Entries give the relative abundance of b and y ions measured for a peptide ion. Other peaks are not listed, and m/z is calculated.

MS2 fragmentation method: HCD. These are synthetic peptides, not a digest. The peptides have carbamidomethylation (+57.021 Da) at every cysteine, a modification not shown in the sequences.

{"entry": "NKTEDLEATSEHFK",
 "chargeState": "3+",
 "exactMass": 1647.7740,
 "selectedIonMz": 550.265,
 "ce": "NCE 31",
 "ms2": {"1305.596": [1, "y11+"], "1176.553": [7, "y10+"], "1089.506": [2, "b10+"], "1002.474": [1, "b9+"], "948.442": [27, "y8+"], "901.426": [13, "b8+"], "830.389": [33, "b7+"], "819.400": [94, "y7+"], "767.873": [4, "y13++"], "748.362": [100, "y6+"], "703.825": [8, "y12++"], "701.346": [36, "b6+"], "678.307": [3, "b12++"], "653.302": [7, "y11++"], "647.315": [61, "y5+"], "588.262": [77, "b5+"], "560.283": [17, "y4+"], "545.257": [5, "b10++"], "531.267": [5, "y9++"], "501.741": [4, "b9++"], "474.725": [7, "y8++"], "473.235": [3, "b4+"], "451.217": [1, "b8++"], "431.240": [40, "y3+"], "415.698": [11, "b7++"], "410.203": [26, "y7++"], "374.685": [26, "y6++"], "351.177": [6, "b6++"], "344.193": [3, "b3+"], "324.161": [13, "y5++"], "294.635": [9, "b5++"], "294.181": [25, "y2+"], "280.645": [3, "y4++"], "243.145": [34, "b2+"], "237.121": [1, "b4++"], "147.113": [31, "y1+"]}}

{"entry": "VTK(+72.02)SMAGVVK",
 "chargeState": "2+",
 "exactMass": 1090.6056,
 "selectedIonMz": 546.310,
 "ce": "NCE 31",
 "ms2": {"992.544": [7, "y9+"], "891.497": [18, "y8+"], "846.439": [2, "b8+"], "747.371": [2, "b7+"], "691.381": [38, "y7+"], "604.349": [9, "y6+"], "496.776": [14, "y9++"], "488.271": [4, "b4+"], "473.308": [7, "y5+"], "446.252": [14, "y8++"], "402.271": [5, "y4+"], "401.239": [3, "b3+"], "374.189": [1, "b7++"], "345.250": [2, "y3+"], "310.160": [1, "b5++"], "246.181": [9, "y2+"], "237.158": [1, "y5++"], "201.123": [100, "b2+"], "147.113": [18, "y1+"]}}

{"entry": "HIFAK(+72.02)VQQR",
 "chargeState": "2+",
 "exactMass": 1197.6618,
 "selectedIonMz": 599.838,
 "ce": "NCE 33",
 "ms2": {"1061.610": [23, "y8+"], "948.526": [100, "y7+"], "896.499": [1, "b7+"], "801.458": [16, "y6+"], "768.440": [1, "b6+"], "730.421": [7, "y5+"], "669.372": [1, "b5+"], "531.309": [1, "y8++"], "530.305": [4, "y4+"], "512.782": [1, "b8++"], "469.256": [1, "b4+"], "431.236": [2, "y3+"], "398.219": [2, "b3+"], "335.190": [1, "b5++"], "303.178": [1, "y2+"], "251.150": [29, "b2+"], "175.119": [8, "y1+"]}}

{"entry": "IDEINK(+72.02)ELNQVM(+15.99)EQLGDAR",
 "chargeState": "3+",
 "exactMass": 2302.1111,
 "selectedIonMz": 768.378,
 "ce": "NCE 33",
 "ms2": {"935.425": [58, "y8+"], "788.390": [68, "y7+"], "759.865": [90, "y13++"], "659.347": [33, "y6+"], "418.204": [49, "y4+"], "358.161": [78, "b3+"], "246.156": [68, "y2+"], "229.118": [100, "b2+"], "175.119": [92, "y1+"]}}

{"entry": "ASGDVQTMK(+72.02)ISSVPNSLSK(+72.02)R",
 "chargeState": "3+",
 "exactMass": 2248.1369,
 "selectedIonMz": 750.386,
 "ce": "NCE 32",
 "ms2": {"1259.695": [2, "y11+"], "1190.572": [1, "b11+"], "1146.611": [8, "y10+"], "1103.540": [5, "b10+"], "1059.579": [3, "y9+"], "990.456": [11, "b9+"], "873.479": [100, "y7+"], "846.453": [1, "y14++"], "790.340": [5, "b8+"], "776.426": [9, "y6+"], "662.383": [13, "y5+"], "659.299": [4, "b7+"], "630.351": [1, "y11++"], "595.790": [5, "b11++"], "575.351": [4, "y4+"], "558.252": [13, "b6+"], "552.274": [2, "b10++"], "530.293": [1, "y9++"], "495.732": [9, "b9++"], "462.267": [11, "y3+"], "437.243": [40, "y7++"], "430.193": [7, "b5+"], "375.235": [1, "y2+"], "331.125": [10, "b4+"], "216.098": [5, "b3+"], "175.119": [15, "y1+"]}}

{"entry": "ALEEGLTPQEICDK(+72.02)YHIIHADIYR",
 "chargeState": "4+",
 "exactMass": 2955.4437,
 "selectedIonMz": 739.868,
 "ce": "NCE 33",
 "ms2": {"1500.796": [12, "y11+"], "1300.680": [18, "y10+"], "1137.616": [49, "y9+"], "1000.557": [41, "y8+"], "944.972": [13, "y14++"], "887.473": [100, "y7+"], "808.415": [31, "y12++"], "774.389": [80, "y6+"], "750.902": [37, "y11++"], "714.367": [9, "b7+"], "650.844": [19, "y10++"], "637.330": [27, "y5+"], "613.319": [7, "b6+"], "569.312": [16, "y9++"], "566.293": [16, "y4+"], "500.235": [7, "b5+"], "451.266": [52, "y3+"], "387.698": [11, "y6++"], "338.182": [11, "y2+"], "314.171": [18, "b3+"], "185.128": [89, "b2+"], "175.119": [40, "y1+"]}}